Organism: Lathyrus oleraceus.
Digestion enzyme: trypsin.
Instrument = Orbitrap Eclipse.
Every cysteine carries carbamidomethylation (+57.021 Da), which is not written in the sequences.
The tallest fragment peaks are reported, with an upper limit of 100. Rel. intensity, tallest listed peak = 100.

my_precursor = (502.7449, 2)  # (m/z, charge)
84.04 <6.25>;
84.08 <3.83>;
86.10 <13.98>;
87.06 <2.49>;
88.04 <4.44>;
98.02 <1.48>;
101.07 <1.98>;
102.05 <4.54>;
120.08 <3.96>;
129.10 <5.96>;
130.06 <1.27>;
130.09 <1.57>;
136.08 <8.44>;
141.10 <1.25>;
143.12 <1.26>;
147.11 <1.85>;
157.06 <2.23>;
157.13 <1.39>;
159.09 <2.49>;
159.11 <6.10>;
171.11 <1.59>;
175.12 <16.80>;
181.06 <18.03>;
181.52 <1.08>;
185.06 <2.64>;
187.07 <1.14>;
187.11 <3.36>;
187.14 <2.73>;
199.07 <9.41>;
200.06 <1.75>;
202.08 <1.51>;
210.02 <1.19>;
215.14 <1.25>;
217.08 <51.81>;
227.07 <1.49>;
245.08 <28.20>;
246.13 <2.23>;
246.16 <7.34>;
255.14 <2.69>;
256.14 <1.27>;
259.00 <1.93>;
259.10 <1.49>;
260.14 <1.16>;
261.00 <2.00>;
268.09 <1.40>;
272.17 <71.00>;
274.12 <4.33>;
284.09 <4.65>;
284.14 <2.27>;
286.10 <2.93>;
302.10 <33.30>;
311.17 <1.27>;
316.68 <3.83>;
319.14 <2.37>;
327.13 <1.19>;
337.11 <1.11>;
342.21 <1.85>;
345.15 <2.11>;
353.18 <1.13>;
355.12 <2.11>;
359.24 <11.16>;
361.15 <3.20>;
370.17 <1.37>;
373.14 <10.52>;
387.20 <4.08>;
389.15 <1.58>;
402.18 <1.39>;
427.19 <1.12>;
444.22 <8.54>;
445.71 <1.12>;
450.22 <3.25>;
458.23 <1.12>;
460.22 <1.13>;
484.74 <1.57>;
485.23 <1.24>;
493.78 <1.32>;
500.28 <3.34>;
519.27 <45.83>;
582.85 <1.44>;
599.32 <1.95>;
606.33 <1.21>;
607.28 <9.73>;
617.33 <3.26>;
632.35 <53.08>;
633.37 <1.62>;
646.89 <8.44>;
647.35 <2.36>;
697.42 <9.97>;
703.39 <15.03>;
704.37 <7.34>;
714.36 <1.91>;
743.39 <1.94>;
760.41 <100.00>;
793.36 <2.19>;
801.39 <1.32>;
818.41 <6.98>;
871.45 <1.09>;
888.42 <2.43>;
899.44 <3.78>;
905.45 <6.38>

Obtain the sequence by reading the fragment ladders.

Neutral precursor mass: 1003.475 Da, from m/z 502.7449 at charge 2+.

y series, C-terminal end first, starting from the mass of water plus a proton (19.018):
y1 175.12: +156.10 = R
y2 246.16: +71.04 = A
y3 359.24: +113.08 = L/I
y4 519.27: +160.03 = C(+57.02)
y5 632.35: +113.08 = L/I
y6 703.39: +71.04 = A
y7 760.41: +57.02 = G
From the last y ion to the whole peptide (MH+): 244.07 = tentatively D + E, or M(+15.99) + P, order unknown

b ladder, read from the N-terminal end, beginning with a proton (1.007):
b2 245.08: +244.07 = tentatively D + E, or M(+15.99) + P, order unknown
b3 302.10: +57.02 = G
b4 373.14: +71.04 = A

Combined: {244.07}GALCLAR. These steps give only the mass of each gap. Read L as L or I.

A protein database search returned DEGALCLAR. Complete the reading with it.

- DE: calculated 244.070, observed 244.07
The peptide's calculated mass is 1003.476 Da.

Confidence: 99%
Annotated peaks:
84.04: immonium E-H2O
86.10: immonium L/I
88.04: a1
102.05: immonium E
175.12: y1
187.07: internal EG
217.08: a2
227.07: b2-H2O
245.08: b2
246.13: internal LC-CO
246.16: y2
260.14: y4 2+
274.12: internal LC
284.09: b3-H2O
302.10: b3
316.68: y5 2+
342.21: y3-NH3
355.12: b4-H2O
359.24: y3
373.14: b4
402.18: internal GALC
519.27: y4
632.35: y5
703.39: y6
743.39: y7-NH3
760.41: y7
871.45: y8-H2O